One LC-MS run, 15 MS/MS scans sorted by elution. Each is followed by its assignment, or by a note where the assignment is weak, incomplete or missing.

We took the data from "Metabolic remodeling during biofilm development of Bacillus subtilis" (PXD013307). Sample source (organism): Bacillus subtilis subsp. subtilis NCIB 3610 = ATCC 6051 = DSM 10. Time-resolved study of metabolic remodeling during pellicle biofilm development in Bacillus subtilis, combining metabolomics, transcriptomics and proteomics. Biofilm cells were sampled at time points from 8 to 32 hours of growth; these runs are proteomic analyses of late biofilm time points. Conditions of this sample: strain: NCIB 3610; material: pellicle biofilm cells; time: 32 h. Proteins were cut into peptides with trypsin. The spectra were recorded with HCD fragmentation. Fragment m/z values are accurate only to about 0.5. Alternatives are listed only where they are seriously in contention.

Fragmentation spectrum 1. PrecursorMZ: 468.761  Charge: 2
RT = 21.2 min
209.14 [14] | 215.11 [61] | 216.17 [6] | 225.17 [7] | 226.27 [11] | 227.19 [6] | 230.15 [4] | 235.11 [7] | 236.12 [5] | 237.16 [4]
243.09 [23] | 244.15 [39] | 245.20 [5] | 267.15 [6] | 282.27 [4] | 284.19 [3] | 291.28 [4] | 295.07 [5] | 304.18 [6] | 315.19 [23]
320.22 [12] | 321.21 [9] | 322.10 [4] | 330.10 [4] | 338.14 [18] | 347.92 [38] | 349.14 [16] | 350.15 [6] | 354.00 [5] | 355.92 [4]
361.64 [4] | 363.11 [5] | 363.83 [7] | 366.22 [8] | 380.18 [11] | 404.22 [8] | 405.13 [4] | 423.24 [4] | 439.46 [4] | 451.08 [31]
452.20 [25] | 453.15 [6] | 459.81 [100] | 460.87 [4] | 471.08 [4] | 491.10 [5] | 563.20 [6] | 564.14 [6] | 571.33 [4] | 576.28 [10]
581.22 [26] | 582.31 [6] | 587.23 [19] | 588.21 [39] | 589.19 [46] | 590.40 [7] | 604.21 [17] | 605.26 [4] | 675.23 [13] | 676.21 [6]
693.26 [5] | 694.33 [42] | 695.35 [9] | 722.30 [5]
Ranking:
  ELLEHAPK, 99%
Mods: none | Elemental formula: C42H69N11O13 | Bonds covered: 5 of 7 | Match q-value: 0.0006 | Organism: Bacillus subtilis | Order taken from the database: E1-L2, P7-K8
Ions assigned:
244.15,y2
315.19,y3
452.20,y4
581.22,y5
694.33,y6
347.92,y6^2+
243.09,b2
693.26,b6
563.20,y5-H2O
225.17,b2-H2O
338.14,b3-H2O
604.21,b5-H2O
675.23,b6-H2O
215.11,a2
459.81,precursor-H2O^2+
453.15,y4 isotope
582.31,y5 isotope
605.26,b5-H2O isotope
676.21,b6-H2O isotope
695.35,y6 isotope

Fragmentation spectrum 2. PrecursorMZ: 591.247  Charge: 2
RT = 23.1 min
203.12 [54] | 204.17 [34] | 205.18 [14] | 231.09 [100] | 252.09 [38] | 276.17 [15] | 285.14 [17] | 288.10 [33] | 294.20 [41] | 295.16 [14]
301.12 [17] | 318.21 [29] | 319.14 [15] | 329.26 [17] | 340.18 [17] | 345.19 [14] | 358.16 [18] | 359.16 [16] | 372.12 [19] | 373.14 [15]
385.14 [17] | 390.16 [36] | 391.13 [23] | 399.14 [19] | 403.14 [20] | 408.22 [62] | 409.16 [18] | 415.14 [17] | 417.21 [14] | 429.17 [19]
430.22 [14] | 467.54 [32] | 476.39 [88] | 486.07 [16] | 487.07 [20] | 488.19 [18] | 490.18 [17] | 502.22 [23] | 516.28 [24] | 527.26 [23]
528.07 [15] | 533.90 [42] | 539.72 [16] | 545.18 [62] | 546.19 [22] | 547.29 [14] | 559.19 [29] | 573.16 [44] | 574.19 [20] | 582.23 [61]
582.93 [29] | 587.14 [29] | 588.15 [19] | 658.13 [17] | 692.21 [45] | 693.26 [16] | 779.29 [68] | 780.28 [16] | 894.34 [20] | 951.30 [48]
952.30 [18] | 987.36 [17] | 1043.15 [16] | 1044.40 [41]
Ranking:
  DDGDSFHNFK, 99%
Mods: none | Elemental formula: C51H68N14O19 | Bonds covered: 8 of 9 | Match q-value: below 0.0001 | Organism: Bacillus subtilis | Order taken from the database: F9-K10
Ions assigned:
294.20,y2
408.22,y3
545.18,y4
692.21,y5
779.29,y6
894.34,y7
951.30,y8
476.39,y8^2+
533.90,y9^2+
231.09,b2
288.10,b3
403.14,b4
490.18,b5
276.17,y2-H2O
527.26,y4-H2O
385.14,b4-H2O
203.12,a2
390.16,y6^2+ or y3-H2O
582.23,precursor-H2O^2+
409.16,y3 isotope
546.19,y4 isotope
693.26,y5 isotope
780.28,y6 isotope
952.30,y8 isotope

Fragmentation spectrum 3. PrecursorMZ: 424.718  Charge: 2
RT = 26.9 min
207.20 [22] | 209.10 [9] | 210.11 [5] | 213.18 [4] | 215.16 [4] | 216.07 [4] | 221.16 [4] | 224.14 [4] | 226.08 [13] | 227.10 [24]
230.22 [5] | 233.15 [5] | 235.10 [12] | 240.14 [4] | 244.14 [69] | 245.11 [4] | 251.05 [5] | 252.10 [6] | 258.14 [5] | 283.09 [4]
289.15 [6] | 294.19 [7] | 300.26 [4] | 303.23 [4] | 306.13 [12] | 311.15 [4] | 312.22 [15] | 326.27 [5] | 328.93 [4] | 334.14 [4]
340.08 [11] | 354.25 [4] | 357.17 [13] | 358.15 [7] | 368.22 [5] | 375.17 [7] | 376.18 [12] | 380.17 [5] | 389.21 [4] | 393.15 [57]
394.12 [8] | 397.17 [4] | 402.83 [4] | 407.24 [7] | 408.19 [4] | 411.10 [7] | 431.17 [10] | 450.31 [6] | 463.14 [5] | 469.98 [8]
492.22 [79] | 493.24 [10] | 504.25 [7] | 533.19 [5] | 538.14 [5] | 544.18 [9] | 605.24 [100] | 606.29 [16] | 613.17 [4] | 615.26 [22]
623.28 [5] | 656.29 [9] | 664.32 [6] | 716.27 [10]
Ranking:
  DQLVSMR, 98%
Mods: none | Elemental formula: C34H61N11O12S | Bonds covered: 4 of 6 | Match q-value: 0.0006 | Organism: Bacillus subtilis | Order taken from the database: D1-Q2, M6-R7
Ions assigned:
306.13,y2
393.15,y3
492.22,y4
605.24,y5
244.14,b2
357.17,b3
289.15,y2-NH3
375.17,y3-H2O
376.18,y3-NH3
226.08,b2-H2O
227.10,b2-NH3
340.08,b3-NH3
656.29,b6-H2O
216.07,a2
394.12,y3 isotope
493.24,y4 isotope
606.29,y5 isotope

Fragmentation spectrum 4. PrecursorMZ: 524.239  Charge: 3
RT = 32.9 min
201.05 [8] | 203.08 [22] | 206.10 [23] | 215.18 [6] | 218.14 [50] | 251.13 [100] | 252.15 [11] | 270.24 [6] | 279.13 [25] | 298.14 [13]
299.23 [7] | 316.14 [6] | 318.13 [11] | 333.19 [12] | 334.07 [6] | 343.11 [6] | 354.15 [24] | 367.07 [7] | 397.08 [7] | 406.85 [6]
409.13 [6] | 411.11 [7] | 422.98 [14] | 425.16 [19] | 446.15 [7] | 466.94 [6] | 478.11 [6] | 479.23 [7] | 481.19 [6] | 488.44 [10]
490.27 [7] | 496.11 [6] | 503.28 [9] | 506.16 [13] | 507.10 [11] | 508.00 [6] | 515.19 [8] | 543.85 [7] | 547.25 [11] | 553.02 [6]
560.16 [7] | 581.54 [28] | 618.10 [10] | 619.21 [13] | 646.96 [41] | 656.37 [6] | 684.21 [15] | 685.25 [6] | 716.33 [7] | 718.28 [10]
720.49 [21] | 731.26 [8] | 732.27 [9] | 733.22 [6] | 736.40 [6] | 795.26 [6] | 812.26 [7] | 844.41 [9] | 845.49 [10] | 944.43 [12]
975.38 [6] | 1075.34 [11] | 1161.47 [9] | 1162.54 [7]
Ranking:
  MFMGEYQHTIDAK, 99%
Mods: none | Elemental formula: C69H103N17O21S2 | Bonds covered: 11 of 12 | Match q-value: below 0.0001 | Organism: Bacillus subtilis | Order taken from the database: A12-K13
Ions assigned:
218.14,y2
333.19,y3
446.15,y4
547.25,y5
684.21,y6
406.85,y7^2+
975.38,y8
488.44,y8^2+
553.02,y9^2+
1161.47,y10
581.54,y10^2+
646.96,y11^2+
720.49,y12^2+
279.13,b2
316.14,y3-NH3
479.23,y8-H2O^2+
543.85,y9-H2O^2+
251.13,a2
685.25,y6 isotope
1162.54,y10 isotope

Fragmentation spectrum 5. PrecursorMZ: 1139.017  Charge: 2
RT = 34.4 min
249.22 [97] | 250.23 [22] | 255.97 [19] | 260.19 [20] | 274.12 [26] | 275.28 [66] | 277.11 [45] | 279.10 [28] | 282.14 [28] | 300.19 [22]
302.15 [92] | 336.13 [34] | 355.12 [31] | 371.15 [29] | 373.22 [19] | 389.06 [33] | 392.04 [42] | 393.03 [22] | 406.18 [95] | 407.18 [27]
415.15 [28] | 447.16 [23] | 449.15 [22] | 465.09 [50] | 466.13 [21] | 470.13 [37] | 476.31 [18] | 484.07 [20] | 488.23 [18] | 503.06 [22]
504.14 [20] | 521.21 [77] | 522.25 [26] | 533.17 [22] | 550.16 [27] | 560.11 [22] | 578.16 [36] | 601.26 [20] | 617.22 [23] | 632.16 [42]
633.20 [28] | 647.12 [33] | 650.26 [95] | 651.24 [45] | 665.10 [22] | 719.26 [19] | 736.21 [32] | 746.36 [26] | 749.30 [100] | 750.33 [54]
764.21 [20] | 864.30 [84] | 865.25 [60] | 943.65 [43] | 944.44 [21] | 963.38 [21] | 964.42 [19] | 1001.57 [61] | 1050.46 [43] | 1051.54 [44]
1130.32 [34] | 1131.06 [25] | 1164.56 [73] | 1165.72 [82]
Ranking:
  LYDGESVEGYNSVDVEDMKK, 99%
Mods: none | Elemental formula: C97H149N23O38S | Bonds covered: 15 of 19 | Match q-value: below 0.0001 | Organism: Bacillus subtilis | Order taken from the database: L1-Y2, E8-Y10
Ions assigned:
275.28,y2
406.18,y3
521.21,y4
650.26,y5
749.30,y6
864.30,y7
963.38,y8
1050.46,y9
1164.56,y10
943.65,y17^2+
277.11,b2
392.04,b3
449.15,b4
578.16,b5
665.10,b6
764.21,b7
560.11,b5-H2O
647.12,b6-H2O
746.36,b7-H2O
249.22,a2
550.16,a5
1130.32,precursor-H2O^2+
407.18,y3 isotope
522.25,y4 isotope
651.24,y5 isotope
750.33,y6 isotope

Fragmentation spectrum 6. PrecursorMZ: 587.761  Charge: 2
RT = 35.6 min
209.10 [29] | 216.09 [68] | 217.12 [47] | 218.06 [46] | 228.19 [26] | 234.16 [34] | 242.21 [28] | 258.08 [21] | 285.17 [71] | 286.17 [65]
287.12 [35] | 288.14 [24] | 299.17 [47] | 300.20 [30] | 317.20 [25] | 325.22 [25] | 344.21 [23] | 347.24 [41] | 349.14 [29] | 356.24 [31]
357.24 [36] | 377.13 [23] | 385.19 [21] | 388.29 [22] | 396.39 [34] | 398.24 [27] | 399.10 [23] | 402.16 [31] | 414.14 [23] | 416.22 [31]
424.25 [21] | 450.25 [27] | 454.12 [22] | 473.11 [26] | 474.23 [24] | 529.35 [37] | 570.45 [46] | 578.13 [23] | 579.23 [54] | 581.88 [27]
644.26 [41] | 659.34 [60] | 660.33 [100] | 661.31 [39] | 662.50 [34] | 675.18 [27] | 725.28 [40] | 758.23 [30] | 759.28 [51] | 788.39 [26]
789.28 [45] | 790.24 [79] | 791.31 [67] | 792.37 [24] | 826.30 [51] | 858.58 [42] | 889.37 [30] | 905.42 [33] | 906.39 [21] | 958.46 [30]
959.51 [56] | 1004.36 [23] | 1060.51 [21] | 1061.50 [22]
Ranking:
  C[Carbamidomethyl]GMTFQQFR, 90%
Mods: carbamidomethylation on C1 | Elemental formula: C50H75N15O14S2 | Bonds covered: 3 of 8 | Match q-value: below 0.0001 | Organism: Bacillus subtilis | Order taken from the database: C1-M3, T4-F5, Q7-R9
Ions assigned:
450.25,y3
578.13,y4
826.30,y6
349.14,b3
725.28,y5 or b6

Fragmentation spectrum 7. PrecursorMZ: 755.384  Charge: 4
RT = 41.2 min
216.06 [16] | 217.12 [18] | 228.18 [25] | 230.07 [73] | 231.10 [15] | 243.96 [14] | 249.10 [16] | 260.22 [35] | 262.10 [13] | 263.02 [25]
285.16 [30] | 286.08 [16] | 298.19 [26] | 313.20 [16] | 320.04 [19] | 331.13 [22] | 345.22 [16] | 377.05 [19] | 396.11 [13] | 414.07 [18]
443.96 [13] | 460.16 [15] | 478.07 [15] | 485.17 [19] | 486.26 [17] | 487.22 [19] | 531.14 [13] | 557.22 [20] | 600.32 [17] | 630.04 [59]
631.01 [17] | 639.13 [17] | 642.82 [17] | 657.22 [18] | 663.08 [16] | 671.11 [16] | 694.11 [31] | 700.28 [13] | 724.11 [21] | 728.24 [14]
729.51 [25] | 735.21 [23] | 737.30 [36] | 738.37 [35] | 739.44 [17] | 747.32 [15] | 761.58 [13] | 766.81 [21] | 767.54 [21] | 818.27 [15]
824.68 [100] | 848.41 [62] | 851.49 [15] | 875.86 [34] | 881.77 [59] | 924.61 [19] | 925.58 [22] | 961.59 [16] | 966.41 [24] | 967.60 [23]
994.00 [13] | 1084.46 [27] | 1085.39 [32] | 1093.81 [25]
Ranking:
  GGDM[Oxidation]TAGDIAEHFNISKPSISHHLNILK, 99%
Mods: oxidation on M4 | Elemental formula: C131H208N38O42S | Bonds covered: 11 of 27 | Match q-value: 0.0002 | Organism: Bacillus subtilis | Order taken from the database: G1-D3, A6-H12, F13-S16, P18-I20, S21-H22, N25-I26, L27-K28
Ions assigned:
260.22,y2
487.22,y4
600.32,y5
737.30,y6
961.59,y8
630.04,y11^2+
694.11,y12^2+
924.61,y16^2+
881.77,y24^3+
230.07,b3
377.05,b4
478.07,b5
460.16,b5-H2O
531.14,b6-H2O

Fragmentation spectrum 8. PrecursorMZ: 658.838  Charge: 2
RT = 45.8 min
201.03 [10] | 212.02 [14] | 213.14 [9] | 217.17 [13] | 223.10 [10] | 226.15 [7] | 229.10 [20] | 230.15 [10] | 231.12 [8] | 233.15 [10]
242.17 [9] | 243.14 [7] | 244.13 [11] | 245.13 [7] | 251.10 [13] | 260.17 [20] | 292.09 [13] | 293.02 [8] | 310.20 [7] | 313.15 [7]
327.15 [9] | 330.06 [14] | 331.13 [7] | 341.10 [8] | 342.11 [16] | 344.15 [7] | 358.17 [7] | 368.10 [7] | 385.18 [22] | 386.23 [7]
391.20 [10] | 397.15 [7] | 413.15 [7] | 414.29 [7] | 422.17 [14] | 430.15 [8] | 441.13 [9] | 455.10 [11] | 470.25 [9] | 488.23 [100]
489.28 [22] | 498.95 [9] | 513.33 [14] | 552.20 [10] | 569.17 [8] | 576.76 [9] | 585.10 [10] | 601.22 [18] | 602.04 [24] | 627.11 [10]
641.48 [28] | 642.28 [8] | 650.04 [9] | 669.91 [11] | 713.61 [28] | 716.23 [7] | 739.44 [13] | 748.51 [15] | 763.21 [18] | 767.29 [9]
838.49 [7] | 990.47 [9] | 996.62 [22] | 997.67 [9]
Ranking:
  NPDNQFIPMLK, 99%
Mods: none | Elemental formula: C59H93N15O17S | Bonds covered: 8 of 10 | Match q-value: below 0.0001 | Organism: Bacillus subtilis | Order taken from the database: N1-P2, L10-K11
Ions assigned:
260.17,y2
391.20,y3
488.23,y4
601.22,y5
748.51,y6
990.47,y8
212.02,b2
327.15,b3
441.13,b4
569.17,b5
716.23,b6
242.17,y2-H2O
470.25,y4-H2O
310.20,b3-NH3
552.20,b5-NH3
413.15,a4
650.04,precursor-H2O^2+
489.28,y4 isotope

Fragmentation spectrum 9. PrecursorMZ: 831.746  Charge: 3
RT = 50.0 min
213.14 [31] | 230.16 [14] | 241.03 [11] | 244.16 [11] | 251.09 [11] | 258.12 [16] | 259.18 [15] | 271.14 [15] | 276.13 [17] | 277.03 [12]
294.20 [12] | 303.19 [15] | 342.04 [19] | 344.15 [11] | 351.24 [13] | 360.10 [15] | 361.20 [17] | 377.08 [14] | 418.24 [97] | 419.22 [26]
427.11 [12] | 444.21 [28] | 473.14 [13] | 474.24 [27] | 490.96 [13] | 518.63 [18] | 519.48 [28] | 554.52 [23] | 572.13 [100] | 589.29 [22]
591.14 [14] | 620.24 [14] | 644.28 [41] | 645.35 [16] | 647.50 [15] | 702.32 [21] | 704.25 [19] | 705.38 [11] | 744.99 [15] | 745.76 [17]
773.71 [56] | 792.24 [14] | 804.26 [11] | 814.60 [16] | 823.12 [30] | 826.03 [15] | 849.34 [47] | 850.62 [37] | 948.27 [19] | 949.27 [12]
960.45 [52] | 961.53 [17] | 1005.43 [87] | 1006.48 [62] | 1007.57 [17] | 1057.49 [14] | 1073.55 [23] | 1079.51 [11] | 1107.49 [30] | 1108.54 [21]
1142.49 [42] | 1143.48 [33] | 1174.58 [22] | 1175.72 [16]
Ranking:
  TRADFIQFGAMIHGVGGTTDGWR, 99%
Mods: none | Elemental formula: C110H165N33O32S | Bonds covered: 12 of 22 | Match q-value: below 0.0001 | Organism: Bacillus subtilis | Order taken from the database: T1-R2, A3-D4, F5-I6, Q7-G9, M11-I12, G17-D20, W22-R23
Ions assigned:
361.20,y2
418.24,y3
792.24,y7
849.34,y8
948.27,y9
1005.43,y10
1142.49,y11
572.13,y11^2+
258.12,b2
444.21,b4
704.25,b6
518.63,b9^2+
1107.49,b10
744.99,b13^2+
823.12,b15^2+
344.15,y2-NH3
427.11,b4-NH3
230.16,a2
1079.51,a10
554.52,b10^2+ or y16^3+
773.71,b14^2+ or b22^3+
826.03,precursor-H2O^3+
419.22,y3 isotope
705.38,b6 isotope
949.27,y9 isotope
1006.48,y10 isotope
1108.54,b10 isotope
1143.48,y11 isotope

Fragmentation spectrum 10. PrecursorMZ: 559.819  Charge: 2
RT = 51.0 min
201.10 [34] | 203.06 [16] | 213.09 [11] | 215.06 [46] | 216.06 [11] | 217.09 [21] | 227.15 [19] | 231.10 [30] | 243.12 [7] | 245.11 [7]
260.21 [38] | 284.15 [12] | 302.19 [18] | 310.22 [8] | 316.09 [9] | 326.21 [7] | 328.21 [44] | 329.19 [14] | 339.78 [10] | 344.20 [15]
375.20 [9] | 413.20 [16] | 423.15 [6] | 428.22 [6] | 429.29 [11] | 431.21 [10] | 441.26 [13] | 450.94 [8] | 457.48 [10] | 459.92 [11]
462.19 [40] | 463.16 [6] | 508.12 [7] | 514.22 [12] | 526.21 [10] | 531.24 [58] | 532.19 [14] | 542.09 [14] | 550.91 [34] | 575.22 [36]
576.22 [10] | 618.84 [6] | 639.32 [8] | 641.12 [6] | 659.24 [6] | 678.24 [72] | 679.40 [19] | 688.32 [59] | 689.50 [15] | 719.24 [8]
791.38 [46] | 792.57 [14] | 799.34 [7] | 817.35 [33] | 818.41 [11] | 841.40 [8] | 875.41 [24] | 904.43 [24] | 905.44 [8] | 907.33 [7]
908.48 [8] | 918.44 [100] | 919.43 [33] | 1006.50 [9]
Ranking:
  SLTELISDLK, 99%
Mods: none | Elemental formula: C49H87N11O18 | Bonds covered: 7 of 9 | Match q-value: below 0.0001 | Organism: Bacillus subtilis | Order taken from the database: S1-L2, L9-K10
Ions assigned:
260.21,y2
375.20,y3
462.19,y4
575.22,y5
688.32,y6
817.35,y7
918.44,y8
459.92,y8^2+
201.10,b2
302.19,b3
431.21,b4
243.12,y2-NH3
799.34,y7-H2O
284.15,b3-H2O
413.20,b4-H2O
526.21,b5-H2O
639.32,b6-H2O
841.40,b8-H2O
550.91,precursor-H2O^2+
463.16,y4 isotope
576.22,y5 isotope
689.50,y6 isotope
818.41,y7 isotope
919.43,y8 isotope

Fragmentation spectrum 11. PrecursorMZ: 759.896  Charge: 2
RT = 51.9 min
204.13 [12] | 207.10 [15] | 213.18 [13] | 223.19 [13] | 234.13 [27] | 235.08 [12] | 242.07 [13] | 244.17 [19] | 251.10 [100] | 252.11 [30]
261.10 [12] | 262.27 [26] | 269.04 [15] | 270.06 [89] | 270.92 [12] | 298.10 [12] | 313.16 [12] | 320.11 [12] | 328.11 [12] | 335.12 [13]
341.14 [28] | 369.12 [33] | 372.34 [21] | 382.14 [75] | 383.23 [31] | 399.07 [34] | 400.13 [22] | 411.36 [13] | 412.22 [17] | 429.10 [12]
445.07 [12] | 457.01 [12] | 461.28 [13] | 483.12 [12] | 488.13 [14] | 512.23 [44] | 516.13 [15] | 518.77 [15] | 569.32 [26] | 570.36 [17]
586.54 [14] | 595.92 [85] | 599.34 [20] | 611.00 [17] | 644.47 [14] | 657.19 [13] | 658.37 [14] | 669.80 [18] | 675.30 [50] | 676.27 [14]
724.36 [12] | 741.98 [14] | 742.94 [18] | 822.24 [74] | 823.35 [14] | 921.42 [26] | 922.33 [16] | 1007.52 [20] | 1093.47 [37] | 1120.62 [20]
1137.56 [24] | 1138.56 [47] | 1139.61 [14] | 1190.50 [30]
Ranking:
  IHMPTSGLLSFMGK, 90%
Mods: none | Elemental formula: C68H111N17O18S2 | Bonds covered: 6 of 13 | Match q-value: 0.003 | Organism: Bacillus subtilis | Order taken from the database: I1-H2, P4-G7, S10-F11, G13-K14
Ions assigned:
204.13,y2
335.12,y3
569.32,y5
1137.56,y11
251.10,b2
382.14,b3
724.36,b7
921.42,y9-H2O
461.28,b4-H2O
223.19,a2
922.33,y9-H2O isotope

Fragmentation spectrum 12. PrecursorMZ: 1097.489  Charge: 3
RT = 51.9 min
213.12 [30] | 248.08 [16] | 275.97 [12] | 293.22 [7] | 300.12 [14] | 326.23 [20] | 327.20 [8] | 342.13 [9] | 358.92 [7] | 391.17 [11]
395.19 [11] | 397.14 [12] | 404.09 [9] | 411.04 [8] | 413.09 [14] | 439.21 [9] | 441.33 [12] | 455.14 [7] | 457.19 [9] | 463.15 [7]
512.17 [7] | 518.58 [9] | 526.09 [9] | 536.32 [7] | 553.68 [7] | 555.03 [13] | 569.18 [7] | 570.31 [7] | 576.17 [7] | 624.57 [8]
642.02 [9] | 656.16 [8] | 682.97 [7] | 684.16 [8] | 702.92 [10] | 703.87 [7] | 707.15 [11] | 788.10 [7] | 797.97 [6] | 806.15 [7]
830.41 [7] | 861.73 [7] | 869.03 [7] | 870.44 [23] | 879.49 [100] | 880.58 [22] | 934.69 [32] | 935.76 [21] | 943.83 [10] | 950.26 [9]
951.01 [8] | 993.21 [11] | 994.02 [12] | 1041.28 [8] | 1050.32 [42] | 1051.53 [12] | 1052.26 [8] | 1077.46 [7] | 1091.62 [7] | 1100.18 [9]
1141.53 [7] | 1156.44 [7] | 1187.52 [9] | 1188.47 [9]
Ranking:
  YDC[Carbamidomethyl]DQDALLVLVEPSGPAC[Carbamidomethyl]HTGSYSC[Carbamidomethyl]FTK, 60%
  YDC[Carbamidomethyl]DQDALIVLVEPSGPAC[Carbamidomethyl]HTGSYSC[Carbamidomethyl]FTK, 25%
These differ only by I and L, which have the same mass.
Ions assigned, taking the likeliest candidate:
248.08,y2
395.19,y3
555.03,y4
642.02,y5
1050.32,y9
1187.52,y10
830.41,y15^2+
943.83,y17^2+
993.21,y18^2+
439.21,b3
1077.46,b9-NH3
411.04,a3
526.09,a4 or y9^2+
934.69,y17-H2O^2+ or y17-NH3^2+
1091.62,precursor-H2O^3+

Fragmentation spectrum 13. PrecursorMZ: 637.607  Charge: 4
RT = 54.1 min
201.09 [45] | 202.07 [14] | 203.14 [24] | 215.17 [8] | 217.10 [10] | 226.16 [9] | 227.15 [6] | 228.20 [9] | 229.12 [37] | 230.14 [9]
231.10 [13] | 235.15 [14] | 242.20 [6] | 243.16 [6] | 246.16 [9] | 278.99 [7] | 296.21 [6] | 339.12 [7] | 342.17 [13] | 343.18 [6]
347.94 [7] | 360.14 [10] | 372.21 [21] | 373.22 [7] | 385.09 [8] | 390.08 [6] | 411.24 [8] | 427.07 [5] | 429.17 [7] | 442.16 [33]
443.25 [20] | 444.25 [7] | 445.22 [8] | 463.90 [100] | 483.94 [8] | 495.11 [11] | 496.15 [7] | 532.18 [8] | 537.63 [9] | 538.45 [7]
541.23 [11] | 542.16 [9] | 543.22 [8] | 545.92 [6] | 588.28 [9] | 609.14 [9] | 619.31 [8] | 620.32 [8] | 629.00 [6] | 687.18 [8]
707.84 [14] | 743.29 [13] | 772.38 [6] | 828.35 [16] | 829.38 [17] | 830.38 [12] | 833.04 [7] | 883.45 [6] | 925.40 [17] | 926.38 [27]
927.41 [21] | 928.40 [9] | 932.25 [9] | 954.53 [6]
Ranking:
  MVELNVYNGIPHLLAPVVTDPKK, 90%
Mods: none | Elemental formula: C117H191N29O32S | Bonds covered: 7 of 22 | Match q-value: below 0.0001 | Organism: Bacillus subtilis | Order taken from the database: M1-V2, L4-I10, P11-L14, P16-V18, T19-D20, P21-K23
Ions assigned:
372.21,y3
588.28,y5
883.45,y8
442.16,y8^2+
954.53,y9
707.84,y13^2+
231.10,b2
360.14,b3
833.04,b15^2+
342.17,b3-H2O
203.14,a2
373.22,y3 isotope

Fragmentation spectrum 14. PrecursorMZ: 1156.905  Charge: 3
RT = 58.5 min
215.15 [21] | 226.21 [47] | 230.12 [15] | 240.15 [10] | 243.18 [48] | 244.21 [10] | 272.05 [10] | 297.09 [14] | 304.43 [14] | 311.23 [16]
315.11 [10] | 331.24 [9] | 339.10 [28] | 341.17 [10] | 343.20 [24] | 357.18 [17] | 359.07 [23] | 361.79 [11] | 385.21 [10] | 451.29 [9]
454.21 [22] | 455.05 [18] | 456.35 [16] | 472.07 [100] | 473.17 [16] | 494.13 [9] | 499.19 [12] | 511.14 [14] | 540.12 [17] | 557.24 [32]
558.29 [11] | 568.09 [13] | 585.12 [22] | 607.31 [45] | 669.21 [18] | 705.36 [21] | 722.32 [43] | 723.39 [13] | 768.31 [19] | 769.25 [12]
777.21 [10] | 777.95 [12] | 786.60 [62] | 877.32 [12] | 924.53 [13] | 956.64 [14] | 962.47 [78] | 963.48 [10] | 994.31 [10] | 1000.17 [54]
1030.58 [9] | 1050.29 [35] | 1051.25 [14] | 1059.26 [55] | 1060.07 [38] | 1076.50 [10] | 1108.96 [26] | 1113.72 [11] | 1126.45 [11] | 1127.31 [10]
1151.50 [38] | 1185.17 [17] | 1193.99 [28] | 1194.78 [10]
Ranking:
  LENDLPQLC[Carbamidomethyl]GLVPVSFDFSTNREDDYLRR, 90%
Mods: carbamidomethylation on C9 | Elemental formula: C151H234N42O50S | Bonds covered: 10 of 28 | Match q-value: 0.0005 | Organism: Bacillus subtilis | Order taken from the database: L1-E2, P6-C9, G10-V12, P13-D17, F18-D24, Y26-L27
Ions assigned:
331.24,y2
607.31,y4
722.32,y5
361.79,y5^2+
786.60,y12^2+
1059.26,y17^2+
1193.99,y20^2+
962.47,y24^3+
1000.17,y25^3+
243.18,b2
357.18,b3
472.07,b4
585.12,b5
705.36,y5-NH3
339.10,b3-H2O
454.21,b4-H2O
215.15,a2
473.17,b4 isotope
723.39,y5 isotope

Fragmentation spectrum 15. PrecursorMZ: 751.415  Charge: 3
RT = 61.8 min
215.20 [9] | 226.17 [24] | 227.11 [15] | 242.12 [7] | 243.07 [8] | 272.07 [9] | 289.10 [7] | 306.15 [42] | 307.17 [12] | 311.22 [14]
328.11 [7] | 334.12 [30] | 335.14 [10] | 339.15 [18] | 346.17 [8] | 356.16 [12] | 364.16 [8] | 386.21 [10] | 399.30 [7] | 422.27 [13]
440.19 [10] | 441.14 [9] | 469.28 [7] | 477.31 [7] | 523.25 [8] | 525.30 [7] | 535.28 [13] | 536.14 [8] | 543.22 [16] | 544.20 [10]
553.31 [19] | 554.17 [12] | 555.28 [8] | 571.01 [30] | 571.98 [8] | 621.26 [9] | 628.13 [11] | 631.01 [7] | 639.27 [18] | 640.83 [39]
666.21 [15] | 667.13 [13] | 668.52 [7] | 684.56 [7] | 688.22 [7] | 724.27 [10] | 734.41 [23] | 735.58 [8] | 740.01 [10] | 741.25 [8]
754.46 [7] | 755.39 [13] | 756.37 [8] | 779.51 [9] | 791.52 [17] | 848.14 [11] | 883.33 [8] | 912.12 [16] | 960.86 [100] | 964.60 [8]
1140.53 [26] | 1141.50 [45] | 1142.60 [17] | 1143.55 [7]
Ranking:
  FWPGALTLILPC[Carbamidomethyl]KPDALSPR, 90%
Mods: carbamidomethylation on C12 | Elemental formula: C106H166N26O26S | Bonds covered: 5 of 19 | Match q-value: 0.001 | Organism: Bacillus subtilis | Order taken from the database: F1-W2, P3-L10, P11-K13, P14-D15, A16-S18, P19-R20
Ions assigned:
272.07,y2
543.22,y5
755.39,y7
1140.53,y10
571.01,y10^2+
640.83,y18^3+
334.12,b2
525.30,y5-H2O
306.15,a2
883.33,y8 or y16^2+
756.37,y7 isotope